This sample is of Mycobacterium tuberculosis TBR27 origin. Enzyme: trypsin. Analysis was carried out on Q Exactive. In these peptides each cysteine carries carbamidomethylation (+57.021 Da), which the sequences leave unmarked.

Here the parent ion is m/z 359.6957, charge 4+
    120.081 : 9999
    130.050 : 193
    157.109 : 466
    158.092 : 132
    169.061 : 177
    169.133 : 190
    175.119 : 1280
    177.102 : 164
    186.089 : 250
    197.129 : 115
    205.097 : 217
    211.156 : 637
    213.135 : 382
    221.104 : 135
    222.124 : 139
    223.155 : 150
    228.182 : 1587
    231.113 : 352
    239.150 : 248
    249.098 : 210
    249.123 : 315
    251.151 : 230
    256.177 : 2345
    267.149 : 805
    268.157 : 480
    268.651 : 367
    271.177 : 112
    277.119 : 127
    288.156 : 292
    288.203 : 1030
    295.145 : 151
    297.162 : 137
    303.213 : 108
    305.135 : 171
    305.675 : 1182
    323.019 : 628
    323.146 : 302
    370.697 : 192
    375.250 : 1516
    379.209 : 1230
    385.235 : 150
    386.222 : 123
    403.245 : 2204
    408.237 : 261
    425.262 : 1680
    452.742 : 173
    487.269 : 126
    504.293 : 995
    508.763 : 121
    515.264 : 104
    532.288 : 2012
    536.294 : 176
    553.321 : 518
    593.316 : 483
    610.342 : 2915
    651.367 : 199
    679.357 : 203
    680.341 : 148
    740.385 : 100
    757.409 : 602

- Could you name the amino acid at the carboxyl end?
  R, arginine.

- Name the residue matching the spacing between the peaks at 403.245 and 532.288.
  The step is 129.043; glutamate (E) has residue mass 129.043 and matches it.

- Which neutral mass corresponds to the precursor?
  The value is 1434.754 Da, the product of (m/z − 1.00728) and 4.

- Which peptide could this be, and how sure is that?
  RVFEFFGQHLR
Posterior probability: 0.99

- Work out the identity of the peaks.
  120.081: b2-NH3++ | 157.109: y1-H2O | 158.092: y1-NH3 | 175.119: y1 | 177.102: int(FG-CO) | 186.089: int(GQ) | 205.097: int(FG) | 213.135: y3++ | 223.155: int(HL-CO) | 228.182: a2 | 239.150: b2-NH3 | 249.123: int(FE-CO) | 251.151: int(HL) | 256.177: b2 | 267.149: int(FF-CO) | 268.651: y4-NH3++ | 271.177: y2-NH3 | 277.119: int(FE) | 288.203: y2 | 295.145: int(FF) | 297.162: y5-NH3++ | 305.675: y5++ | 323.146: int(GQH) | 370.697: y6-NH3++ | 375.250: a3 | 379.209: y6++ | 385.235: b3-H2O | 386.222: b3-NH3 | 403.245: b3 | 408.237: y3-NH3 | 425.262: y3 | 452.742: y7++ | 504.293: a4 | 515.264: b4-NH3 | 532.288: b4 | 536.294: y4-NH3 | 553.321: y4 | 593.316: y5-NH3 | 610.342: y5 | 651.367: a5 | 679.357: b5 | 740.385: y6-NH3 | 757.409: y6